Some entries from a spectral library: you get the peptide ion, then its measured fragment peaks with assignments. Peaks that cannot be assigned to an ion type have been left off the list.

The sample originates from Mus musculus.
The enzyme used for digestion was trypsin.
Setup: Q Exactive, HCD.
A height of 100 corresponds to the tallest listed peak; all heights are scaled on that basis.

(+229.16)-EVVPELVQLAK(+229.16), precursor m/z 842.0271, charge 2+
[
1225.768 [4] y9
1126.705 [25] y8
1123.650 [3] b8
995.600 [5] b7
900.608 [5] y6
896.531 [9] b6
787.524 [7] y5
783.448 [9] b5
688.455 [15] y4
680.397 [2] PELVQL internal
671.432 [5] y4-NH3
670.444 [3] y4-H2O
567.314 [3] PELVQ internal
560.398 [16] y3
557.350 [58] b3
529.356 [12] a3
458.281 [100] b2
447.313 [24] y2
439.255 [7] VPEL internal
430.287 [22] a2
376.276 [39] y1
359.249 [2] y1-NH3
359.213 [81] b1
341.218 [2] LVQ internal
340.187 [13] PEL internal
331.218 [19] a1
326.171 [1] VPE internal
243.135 [2] EL internal
230.170 [65] tag ion
227.103 [11] PE internal
213.160 [3] LV internal
199.108 [4] PE-CO internal
102.056 [3] imm. E
]
Confidence: 99%

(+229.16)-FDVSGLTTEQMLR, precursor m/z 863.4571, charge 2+
[
1350.671 [8] y12 M+1
1349.668 [7] y12
1307.676 [4] b10
1234.646 [21] y11
1179.611 [6] b9
1136.581 [13] y10 M+1
1135.578 [10] y10
1048.543 [9] y9
1032.558 [4] b8-H2O
949.517 [9] b7
931.506 [6] b7-H2O
878.440 [7] y7
854.450 [4] prec-H2O(2+)
848.472 [16] b6
820.474 [7] a6
735.388 [21] b5
678.368 [12] b4
591.336 [13] b3
573.322 [9] b3-H2O
547.303 [24] y4
530.278 [5] y4-NH3
529.291 [5] y4-H2O
492.266 [100] b2
402.217 [6] y3-NH3
377.239 [20] b1
359.156 [5] TEQ internal
349.244 [16] a1
288.203 [5] y2
271.177 [9] y2-NH3
258.108 [4] EQ internal
240.098 [6] EQ-H2O internal
231.098 [3] TE internal
230.170 [88] tag ion
175.119 [35] y1
158.093 [10] y1-NH3
157.109 [3] y1-H2O
120.081 [12] imm. F
112.087 [5] imm. R-NH3
101.072 [5] imm. Q
]
Confidence: 99%

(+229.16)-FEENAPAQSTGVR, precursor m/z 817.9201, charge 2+
[
1258.594 [9] y12
1130.561 [10] y11 M+1
1129.556 [9] y11
1000.519 [14] y10
988.495 [10] b7
917.458 [3] b6
886.472 [11] y9
820.405 [35] b5
815.439 [24] y8
809.416 [16] prec-NH3(2+)
792.409 [10] a5
749.367 [42] b4
721.371 [7] a4
635.323 [20] b3
607.328 [9] a3
519.287 [3] y5
506.282 [31] b2
478.286 [9] a2
432.256 [4] y4
415.229 [3] y4-NH3
377.239 [27] b1
349.244 [21] a1
314.182 [4] y3-NH3
297.156 [15] PAQ internal
230.170 [100] tag ion
175.119 [30] y1
169.097 [8] AP internal
158.092 [12] y1-NH3
101.072 [3] imm. Q
]
Confidence: 99%